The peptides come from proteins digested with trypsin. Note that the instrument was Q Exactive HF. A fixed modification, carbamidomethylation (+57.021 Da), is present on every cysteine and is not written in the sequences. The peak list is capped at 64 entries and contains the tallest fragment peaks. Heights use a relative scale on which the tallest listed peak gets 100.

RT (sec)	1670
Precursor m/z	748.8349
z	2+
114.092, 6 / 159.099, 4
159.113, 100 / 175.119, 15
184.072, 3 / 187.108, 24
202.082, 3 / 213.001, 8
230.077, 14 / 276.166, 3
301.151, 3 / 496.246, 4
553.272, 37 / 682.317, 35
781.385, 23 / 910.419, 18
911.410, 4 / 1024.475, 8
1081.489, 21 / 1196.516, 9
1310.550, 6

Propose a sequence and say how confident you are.
SVNDGNEVEGGYTR
Est. probability: 99%
Other candidates: none

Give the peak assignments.
159.113 a2
175.119 y1
187.108 b2
202.082 internal-ND-28
230.077 internal-ND
276.166 y2
301.151 b3
496.246 y4
553.272 y5
682.317 y6
781.385 y7
910.419 y8
1024.475 y9
1081.489 y10
1196.516 y11
1310.550 y12

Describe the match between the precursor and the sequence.
The deviation from the calculated m/z of 748.8342 is +0.9 ppm.

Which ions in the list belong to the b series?
b2 and b3.

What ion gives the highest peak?
At m/z 159.113: a2, corresponding to the first 2 residues (SV), charge 1+, minus CO.

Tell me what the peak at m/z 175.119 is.
What appears at m/z 175.119 is y1, namely the last residue (R), charge 1+.